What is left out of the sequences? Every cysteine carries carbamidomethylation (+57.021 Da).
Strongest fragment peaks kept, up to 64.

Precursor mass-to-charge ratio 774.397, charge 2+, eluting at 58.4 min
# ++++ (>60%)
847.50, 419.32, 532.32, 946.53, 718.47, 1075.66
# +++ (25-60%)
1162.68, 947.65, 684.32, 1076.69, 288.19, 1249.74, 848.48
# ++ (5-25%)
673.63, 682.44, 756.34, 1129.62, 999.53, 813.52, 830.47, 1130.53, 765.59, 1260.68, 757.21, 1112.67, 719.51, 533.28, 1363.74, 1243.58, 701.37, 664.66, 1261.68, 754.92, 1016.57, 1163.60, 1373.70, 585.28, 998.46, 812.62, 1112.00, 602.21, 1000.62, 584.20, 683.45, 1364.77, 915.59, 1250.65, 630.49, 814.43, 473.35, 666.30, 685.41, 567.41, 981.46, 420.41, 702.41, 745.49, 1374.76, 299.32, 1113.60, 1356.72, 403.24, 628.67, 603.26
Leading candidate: LANSSEVEWLMLR
Probability correct: 99%
Mods: none; Formula: C68H110N18O21S; Theoretical neutral mass: 1546.7814 Da; Intensity explained: 86%; Backbone bonds with an ion: 11 of 12; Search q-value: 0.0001; From protein: NUDIX hydrolase, conserved (Tb11.01.7290, Q381M2); Position in protein: 206-218; Taxon: Trypanosoma brucei; Stretches of unproven order: L1-A2
What each peak is: 288.19 is y2, 299.32 is b3, 419.32 is y3, 420.41 is y3 M+1, 473.35 is b5, 532.32 is y4, 533.28 is y4 M+1, 585.28 is b6-NH3, 602.21 is b6, 682.44 is y11^2+, 684.32 is b7-NH3, 685.41 is b7-NH3 M+1, 701.37 is b7, 702.41 is b7 M+1, 718.47 is y5, 719.51 is y5 M+1, 765.59 is p-H2O^2+, 813.52 is b8-NH3, 814.43 is b8-NH3 M+1, 830.47 is b8, 847.50 is y6, 848.48 is y6 M+1, 946.53 is y7, 947.65 is y7 M+1, 998.46 is b9-H2O, 999.53 is b9-NH3, 1000.62 is b9-NH3 M+1, 1016.57 is b9, 1075.66 is y8, 1076.69 is y8 M+1, 1112.67 is b10-NH3, 1113.60 is b10-NH3 M+1, 1129.62 is b10, 1130.53 is b10 M+1, 1162.68 is y9, 1163.60 is y9 M+1, 1243.58 is b11-NH3, 1249.74 is y10, 1250.65 is y10 M+1, 1260.68 is b11, 1261.68 is b11 M+1, 1356.72 is b12-NH3, 1363.74 is y11, 1364.77 is y11 M+1, 1373.70 is b12, 1374.76 is b12 M+1

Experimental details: Species of origin: Trypanosoma brucei brucei TREU927. Sample conditions: strain: TREU927; material: affinity-purified mitoribosomal small subunit assembly intermediate. The proteins had been digested by trypsin. Spectra from LTQ Orbitrap Elite. Low-resolution MS/MS; allow 0.5 m/z on fragment masses.